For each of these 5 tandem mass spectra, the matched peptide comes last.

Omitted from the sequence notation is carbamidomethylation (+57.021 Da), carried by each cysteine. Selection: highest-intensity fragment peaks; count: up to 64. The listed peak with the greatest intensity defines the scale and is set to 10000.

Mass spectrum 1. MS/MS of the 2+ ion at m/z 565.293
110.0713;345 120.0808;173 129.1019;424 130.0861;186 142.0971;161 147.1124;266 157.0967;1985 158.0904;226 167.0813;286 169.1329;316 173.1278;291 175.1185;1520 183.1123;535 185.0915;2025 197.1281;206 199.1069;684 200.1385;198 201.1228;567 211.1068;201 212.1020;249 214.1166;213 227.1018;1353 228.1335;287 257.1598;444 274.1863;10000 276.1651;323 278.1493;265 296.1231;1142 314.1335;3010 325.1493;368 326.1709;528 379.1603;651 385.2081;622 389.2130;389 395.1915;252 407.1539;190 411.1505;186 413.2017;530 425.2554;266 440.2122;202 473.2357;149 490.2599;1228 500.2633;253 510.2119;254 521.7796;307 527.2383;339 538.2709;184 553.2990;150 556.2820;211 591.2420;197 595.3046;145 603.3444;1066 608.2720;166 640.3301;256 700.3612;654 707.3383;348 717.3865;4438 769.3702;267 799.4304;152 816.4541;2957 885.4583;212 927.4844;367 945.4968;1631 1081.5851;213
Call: SPEVNITDVR, probability 99%
Monoisotopic mass: 1128.5775 Da
Intensity explained: 81%
Order not shown by the fragments: none
Fragment annotation: 157.0967 -> a2 | 158.0904 -> y1-NH3 | 167.0813 -> b2-H2O | 175.1185 -> y1 | 185.0915 -> b2 | 199.1069 -> internal-PE-CO | 200.1385 -> internal-NI-CO | 214.1166 -> internal-VN | 227.1018 -> internal-PE | 228.1335 -> internal-NI | 257.1598 -> y2-NH3 | 274.1863 -> y2 | 296.1231 -> b3-H2O | 314.1335 -> b3 | 326.1709 -> internal-PEV | 385.2081 -> a4 | 389.2130 -> y3 | 395.1915 -> b4-H2O | 413.2017 -> b4 | 440.2122 -> internal-PEVN | 473.2357 -> y4-NH3 | 490.2599 -> y4 | 521.7796 -> y9++ | 553.2990 -> internal-PEVNI | 603.3444 -> y5 | 640.3301 -> b6 | 700.3612 -> y6-NH3 | 717.3865 -> y6 | 799.4304 -> y7-NH3 | 816.4541 -> y7 | 927.4844 -> y8-H2O | 945.4968 -> y8

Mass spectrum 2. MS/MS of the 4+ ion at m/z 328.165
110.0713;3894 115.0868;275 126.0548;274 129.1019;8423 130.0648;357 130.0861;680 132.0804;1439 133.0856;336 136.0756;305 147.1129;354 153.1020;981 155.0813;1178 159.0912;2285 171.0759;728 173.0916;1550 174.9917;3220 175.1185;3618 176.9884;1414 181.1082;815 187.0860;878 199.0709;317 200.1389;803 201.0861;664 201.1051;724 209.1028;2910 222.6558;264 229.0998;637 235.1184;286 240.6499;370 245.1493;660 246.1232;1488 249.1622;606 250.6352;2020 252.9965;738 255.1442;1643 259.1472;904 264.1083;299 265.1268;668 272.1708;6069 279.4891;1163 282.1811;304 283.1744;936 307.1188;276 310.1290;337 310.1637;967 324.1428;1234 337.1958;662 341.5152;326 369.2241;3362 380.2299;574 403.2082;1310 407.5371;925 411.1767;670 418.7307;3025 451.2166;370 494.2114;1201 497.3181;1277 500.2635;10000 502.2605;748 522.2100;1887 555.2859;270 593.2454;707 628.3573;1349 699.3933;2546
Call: AESWHAKPMPR, probability 99%
Monoisotopic mass: 1308.6397 Da
Intensity explained: 56%
Order not shown by the fragments: A1-E2
Fragment annotation: 110.0713 -> imm(H) | 159.0912 -> imm(W) | 173.0916 -> a2 | 175.1185 -> y1 | 181.1082 -> internal-HA-CO | 200.1389 -> internal-AK | 201.0861 -> b2 | 201.1051 -> internal-PM-CO | 209.1028 -> internal-HA | 229.0998 -> internal-PM | 250.6352 -> y4++ | 255.1442 -> y2-NH3 | 272.1708 -> y2 | 279.4891 -> y7+++ | 324.1428 -> internal-WH | 337.1958 -> internal-HAK | 341.5152 -> y8+++ | 403.2082 -> y3 | 411.1767 -> internal-SWH | 418.7307 -> y7++ | 500.2635 -> y4 | 555.2859 -> y9++ | 593.2454 -> b5-H2O | 628.3573 -> y5 | 699.3933 -> y6

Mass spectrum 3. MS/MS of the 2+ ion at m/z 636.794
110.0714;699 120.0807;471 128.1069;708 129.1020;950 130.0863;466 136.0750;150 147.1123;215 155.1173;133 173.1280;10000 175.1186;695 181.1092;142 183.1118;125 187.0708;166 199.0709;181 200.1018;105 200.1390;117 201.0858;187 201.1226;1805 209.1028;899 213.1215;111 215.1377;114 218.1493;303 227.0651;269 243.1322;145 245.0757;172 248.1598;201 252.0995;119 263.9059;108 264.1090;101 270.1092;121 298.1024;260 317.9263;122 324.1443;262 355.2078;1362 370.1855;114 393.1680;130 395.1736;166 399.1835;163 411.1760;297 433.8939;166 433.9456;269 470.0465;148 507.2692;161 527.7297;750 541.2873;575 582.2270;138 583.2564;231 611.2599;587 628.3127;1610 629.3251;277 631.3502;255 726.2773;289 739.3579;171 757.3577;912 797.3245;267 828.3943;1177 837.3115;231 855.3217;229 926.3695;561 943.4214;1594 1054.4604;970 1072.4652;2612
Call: SIEDAESWHAK, probability 99%
Monoisotopic mass: 1271.5782 Da
Intensity explained: 78%
Order not shown by the fragments: S1-I2
Fragment annotation: 110.0714 -> imm(H) | 129.1020 -> y1-H2O | 130.0863 -> y1-NH3 | 147.1123 -> y1 | 173.1280 -> a2 | 181.1092 -> internal-HA-CO | 183.1118 -> b2-H2O | 187.0708 -> internal-DA | 200.1390 -> y2-H2O | 201.0858 -> internal-AE | 201.1226 -> b2 | 209.1028 -> internal-HA | 215.1377 -> internal-IE-CO | 218.1493 -> y2 | 227.0651 -> internal-ED-H2O | 243.1322 -> internal-IE | 245.0757 -> internal-ED | 324.1443 -> internal-WH | 355.2078 -> y3 | 393.1680 -> internal-SWH-H2O | 411.1760 -> internal-SWH | 527.7297 -> y9-H2O++ | 541.2873 -> y4 | 628.3127 -> y5 | 757.3577 -> y6 | 828.3943 -> y7 | 943.4214 -> y8 | 1054.4604 -> y9-H2O | 1072.4652 -> y9

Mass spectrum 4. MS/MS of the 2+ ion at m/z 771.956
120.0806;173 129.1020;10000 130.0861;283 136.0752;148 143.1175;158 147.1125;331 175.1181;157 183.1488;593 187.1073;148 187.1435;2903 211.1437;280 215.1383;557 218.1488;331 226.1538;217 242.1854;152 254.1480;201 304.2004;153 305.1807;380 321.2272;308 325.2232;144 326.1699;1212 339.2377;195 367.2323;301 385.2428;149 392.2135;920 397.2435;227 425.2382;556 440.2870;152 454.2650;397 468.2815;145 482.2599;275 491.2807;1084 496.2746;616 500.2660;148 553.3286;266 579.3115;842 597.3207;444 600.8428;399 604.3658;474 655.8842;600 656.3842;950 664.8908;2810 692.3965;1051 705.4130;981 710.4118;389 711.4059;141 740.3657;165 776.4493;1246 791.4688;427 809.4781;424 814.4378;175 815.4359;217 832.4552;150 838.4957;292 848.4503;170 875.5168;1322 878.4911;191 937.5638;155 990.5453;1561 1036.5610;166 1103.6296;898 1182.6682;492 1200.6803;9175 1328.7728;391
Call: TIKPLDVATIVSSAK, probability 99%
Monoisotopic mass: 1541.9029 Da
Intensity explained: 86%
Order not shown by the fragments: T1-I2
Fragment annotation: 129.1020 -> y1-H2O | 130.0861 -> y1-NH3 | 147.1125 -> y1 | 183.1488 -> internal-PL-CO | 187.1073 -> internal-VS | 187.1435 -> a2 | 211.1437 -> internal-PL | 215.1383 -> b2 | 218.1488 -> y2 | 226.1538 -> internal-KP | 242.1854 -> internal-IK | 305.1807 -> y3 | 325.2232 -> b3-H2O | 326.1699 -> internal-PLD | 339.2377 -> internal-IKP | 385.2428 -> internal-VATI | 392.2135 -> y4 | 425.2382 -> internal-PLDV | 440.2870 -> b4 | 454.2650 -> internal-KPLD | 491.2807 -> y5 | 496.2746 -> internal-PLDVA | 597.3207 -> internal-PLDVAT | 600.8428 -> y12++ | 604.3658 -> y6 | 655.8842 -> y13-H2O++ | 656.3842 -> y13-NH3++ | 664.8908 -> y13++ | 705.4130 -> y7 | 776.4493 -> y8 | 838.4957 -> b8 | 875.5168 -> y9 | 990.5453 -> y10 | 1103.6296 -> y11 | 1182.6682 -> y12-H2O | 1200.6803 -> y12 | 1328.7728 -> y13

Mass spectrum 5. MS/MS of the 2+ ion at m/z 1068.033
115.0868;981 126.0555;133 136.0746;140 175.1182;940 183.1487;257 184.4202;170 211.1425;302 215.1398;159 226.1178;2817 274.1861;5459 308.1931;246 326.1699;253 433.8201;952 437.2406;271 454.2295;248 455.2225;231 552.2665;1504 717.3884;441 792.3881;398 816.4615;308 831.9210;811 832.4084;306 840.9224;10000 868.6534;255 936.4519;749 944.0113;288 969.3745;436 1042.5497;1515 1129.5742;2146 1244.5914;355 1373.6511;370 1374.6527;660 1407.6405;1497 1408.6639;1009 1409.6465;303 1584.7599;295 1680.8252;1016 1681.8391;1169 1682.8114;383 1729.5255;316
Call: LDPQPPIEDSPEVNITDVR with an M+1 precursor, probability 90%
Monoisotopic mass: 2133.0590 Da
Intensity explained: 80%
Order not shown by the fragments: L1-P3, P6-I7, P11-E12, N14-D17
Fragment annotation: 175.1182 -> y1 | 183.1487 -> internal-PI-CO | 211.1425 -> internal-PI | 215.1398 -> internal-IT | 226.1178 -> internal-PQ | 274.1861 -> y2 | 308.1931 -> internal-PPI | 326.1699 -> b3 | 437.2406 -> internal-PPIE | 454.2295 -> b4 | 552.2665 -> internal-PPIED | 717.3884 -> y6 | 792.3881 -> y14++ | 816.4615 -> y7 | 831.9210 -> y15-H2O++ | 832.4084 -> y15-NH3++ | 840.9224 -> y15++ | 1042.5497 -> y9 | 1129.5742 -> y10 | 1244.5914 -> y11 | 1373.6511 -> y12 | 1374.6527 -> y12 iso1 | 1680.8252 -> y15 | 1681.8391 -> y15 iso1

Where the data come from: This sample is of Homo sapiens origin. Fragment ions were generated by HCD.